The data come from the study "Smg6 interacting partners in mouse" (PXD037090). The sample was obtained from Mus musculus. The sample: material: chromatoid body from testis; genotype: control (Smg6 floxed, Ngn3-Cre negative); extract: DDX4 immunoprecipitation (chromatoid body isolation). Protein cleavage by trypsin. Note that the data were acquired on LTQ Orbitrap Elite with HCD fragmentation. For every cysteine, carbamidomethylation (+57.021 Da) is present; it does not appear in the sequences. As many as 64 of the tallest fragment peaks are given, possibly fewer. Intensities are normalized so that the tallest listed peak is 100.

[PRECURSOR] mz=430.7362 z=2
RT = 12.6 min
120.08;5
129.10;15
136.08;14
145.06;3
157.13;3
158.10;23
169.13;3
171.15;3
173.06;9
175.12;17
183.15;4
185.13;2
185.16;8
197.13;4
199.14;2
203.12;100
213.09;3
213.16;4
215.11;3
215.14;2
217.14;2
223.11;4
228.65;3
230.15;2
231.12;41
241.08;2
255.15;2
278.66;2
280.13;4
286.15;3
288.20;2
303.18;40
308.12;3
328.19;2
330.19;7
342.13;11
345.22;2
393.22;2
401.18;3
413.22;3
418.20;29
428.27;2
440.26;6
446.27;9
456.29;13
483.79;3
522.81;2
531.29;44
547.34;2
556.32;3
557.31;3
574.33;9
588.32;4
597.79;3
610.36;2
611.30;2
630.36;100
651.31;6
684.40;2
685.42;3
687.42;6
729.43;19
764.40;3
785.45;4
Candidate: MVVLDAGR (confident, 99%)
Molecular formula: C36H65N11O11S
Theoretical neutral mass: 859.4586 Da
Species: Mus musculus
Precursor neutral mass: 859.458 Da
Peak identities:
* 203.12 = a_2
* 630.36 = y_6
* 531.29 = y_5
* 231.12 = b_2
* 303.18 = y_3
* 418.20 = y_4
* 729.43 = y_7
* 175.12 = y_1
* 185.16 = internal-VL-CO
* 330.19 = b_3
* 213.16 = internal-VL
* 171.15 = internal-VV-CO
* 286.15 = y_3-NH3
* 401.18 = y_4-NH3
* 215.11 = y_2-NH3
* 199.14 = internal-VV
* 328.19 = internal-VLD